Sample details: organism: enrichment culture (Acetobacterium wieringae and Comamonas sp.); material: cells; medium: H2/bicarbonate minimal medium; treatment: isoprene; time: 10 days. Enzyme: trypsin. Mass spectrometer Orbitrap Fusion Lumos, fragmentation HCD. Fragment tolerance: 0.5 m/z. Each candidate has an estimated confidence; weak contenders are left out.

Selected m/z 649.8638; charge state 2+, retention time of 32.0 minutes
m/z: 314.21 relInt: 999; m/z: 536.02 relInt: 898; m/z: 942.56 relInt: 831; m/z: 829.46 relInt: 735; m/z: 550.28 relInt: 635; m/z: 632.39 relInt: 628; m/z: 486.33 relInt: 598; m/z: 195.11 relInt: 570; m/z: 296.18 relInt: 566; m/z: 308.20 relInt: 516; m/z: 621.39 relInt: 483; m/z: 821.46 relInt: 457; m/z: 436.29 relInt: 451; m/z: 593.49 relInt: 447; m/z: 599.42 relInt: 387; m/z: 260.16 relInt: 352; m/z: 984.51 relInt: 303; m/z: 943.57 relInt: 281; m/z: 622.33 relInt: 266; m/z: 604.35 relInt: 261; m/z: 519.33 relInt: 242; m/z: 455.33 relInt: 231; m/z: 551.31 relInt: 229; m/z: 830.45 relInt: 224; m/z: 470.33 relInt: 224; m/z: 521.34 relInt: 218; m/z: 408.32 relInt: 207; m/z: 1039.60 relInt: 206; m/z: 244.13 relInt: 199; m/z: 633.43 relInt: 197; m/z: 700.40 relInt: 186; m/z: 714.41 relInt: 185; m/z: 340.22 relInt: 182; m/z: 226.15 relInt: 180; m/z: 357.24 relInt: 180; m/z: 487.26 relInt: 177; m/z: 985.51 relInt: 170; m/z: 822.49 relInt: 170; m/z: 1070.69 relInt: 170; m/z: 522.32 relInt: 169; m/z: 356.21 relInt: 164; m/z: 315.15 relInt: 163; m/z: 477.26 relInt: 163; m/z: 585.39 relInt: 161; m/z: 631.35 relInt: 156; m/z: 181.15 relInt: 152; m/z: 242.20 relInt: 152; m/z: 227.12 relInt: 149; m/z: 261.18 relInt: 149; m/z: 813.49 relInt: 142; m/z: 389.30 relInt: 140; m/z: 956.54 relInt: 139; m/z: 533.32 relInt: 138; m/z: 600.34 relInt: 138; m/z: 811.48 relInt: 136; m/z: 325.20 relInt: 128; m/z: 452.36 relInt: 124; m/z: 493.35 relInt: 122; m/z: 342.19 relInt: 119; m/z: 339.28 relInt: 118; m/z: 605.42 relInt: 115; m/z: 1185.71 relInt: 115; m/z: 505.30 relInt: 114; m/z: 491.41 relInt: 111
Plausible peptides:
1. IDKLDDLPEIK, high, 99%
Modified residues: none; Theoretical neutral mass: 1297.7129 Da; Matched intensity: 42%; Bond coverage: 9 of 10; Observed mass: 1297.713 Da; Order not fixed by the main ion series: I10-K11
Peak assignments: 536.02 -> y9++ | 942.56 -> y8 | 829.46 -> y7 | 486.33 -> y4 | 593.49 -> y10++ | 599.42 -> y5 | 260.16 -> y2 | 943.57 -> y8 13C | 830.45 -> y7 13C | 470.33 -> b4 | 1039.60 -> b9 | 700.40 -> b6 | 714.41 -> y6 | 340.22 -> b3-NH3 | 357.24 -> b3 | 487.26 -> y4 13C | 1070.69 -> y9 | 585.39 -> b5 | 242.20 -> y2-H2O | 813.49 -> b7 | 389.30 -> y3 | 600.34 -> y5 13C | 811.48 -> y7-H2O | 452.36 -> b4-H2O | 339.28 -> b3-H2O | 1185.71 -> y10